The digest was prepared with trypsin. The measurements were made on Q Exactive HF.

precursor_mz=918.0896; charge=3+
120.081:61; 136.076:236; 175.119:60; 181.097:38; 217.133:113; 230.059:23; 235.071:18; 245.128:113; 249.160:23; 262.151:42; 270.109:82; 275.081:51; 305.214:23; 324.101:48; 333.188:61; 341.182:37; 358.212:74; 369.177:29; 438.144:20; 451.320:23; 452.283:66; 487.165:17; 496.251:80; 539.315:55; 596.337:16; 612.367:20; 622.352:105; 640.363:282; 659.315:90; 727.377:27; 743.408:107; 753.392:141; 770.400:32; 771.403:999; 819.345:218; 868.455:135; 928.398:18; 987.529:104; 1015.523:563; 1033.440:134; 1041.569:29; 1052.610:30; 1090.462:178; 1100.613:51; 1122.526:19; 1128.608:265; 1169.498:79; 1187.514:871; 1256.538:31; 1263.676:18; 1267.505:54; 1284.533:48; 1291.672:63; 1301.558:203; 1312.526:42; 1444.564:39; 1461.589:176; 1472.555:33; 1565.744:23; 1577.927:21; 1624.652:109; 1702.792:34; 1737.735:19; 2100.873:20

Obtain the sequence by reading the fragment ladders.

The precursor ion (m/z 918.0896, charge 3+) has a neutral mass of 2751.247 Da.

The y ions, taken from the C-terminus, build up from water plus a proton (19.018):
y1 175.119: +156.101 = R
y2 262.151: +87.032 = S
y3 333.188: +71.037 = A
y4 496.251: +163.063 = Y
y5 659.315: +163.064 = Y
y6 819.345: +160.030 = C(+57.02)
y8 1033.440: +214.095 = a gap, perhaps D + V
y9 1090.462: +57.022 = G
y10 1187.514: +97.052 = P
y11 1301.558: +114.044 = N
y12 1461.589: +160.031 = C(+57.02)
y13 1624.652: +163.063 = Y
y14 1737.735: +113.083 = L/I
From the end of the y ladder to the whole peptide (MH+): 1014.52 = an unresolved gap

b series, read from the N-terminus, beginning at a proton (1.007):
b1 452.283: +451.276 = F with the terminal +304.21
b2 539.315: +87.032 = S
b3 640.363: +101.048 = T
b4 771.403: +131.040 = M
b5 868.455: +97.052 = P
b6 1015.523: +147.068 = F
b7 1128.608: +113.085 = L/I
b8 1291.672: +163.064 = Y
b10 1565.744: +274.072 = a gap, perhaps C(+57.02) + N

Partial sequence: [+304.2071]-FSTMPFLYC[+57.0215]NPG(214.095 Da)C[+57.0215]YYASR. Each L may be isoleucine.

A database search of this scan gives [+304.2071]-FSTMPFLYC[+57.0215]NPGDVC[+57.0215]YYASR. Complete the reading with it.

The gap of 214.095 is DV, calculated 214.095.
Peptide mass: 2751.246 Da (calculated).

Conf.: high, 99%
Peaks accounted for: imm F 120.081 | imm Y 136.076 | y1+ 175.119 | internal PF-CO 217.133 | internal PF 245.128 | y2+ 262.151 | internal PGD 270.109 | internal C[+57.0215]N 275.081 | cleaved tag 305.214 | internal YC[+57.0215] 324.101 | y3+ 333.188 | internal PFL 358.212 | internal PGDV 369.177 | internal YC[+57.0215]N 438.144 | b1+ 452.283 | internal C[+57.0215]YY 487.165 | y4+ 496.251 | b2+ 539.315 | a3+ 612.367 | b3-H2O+ 622.352 | b3+ 640.363 | y5+ 659.315 | a4+ 743.408 | b4-H2O+ 753.392 | b4+ 771.403 | y6+ 819.345 | b5+ 868.455 | a6+ 987.529 | b6+ 1015.523 | y8+ 1033.440 | y9+ 1090.462 | a7+ 1100.613 | b7+ 1128.608 | y10-H2O+ 1169.498 | y10+ 1187.514 | a8+ 1263.676 | y11-NH3+ 1284.533 | b8+ 1291.672 | y11+ 1301.558 | y12-NH3+ 1444.564 | y12+ 1461.589 | b10+ 1565.744 | y13+ 1624.652 | b12-NH3+ 1702.792 | y14+ 1737.735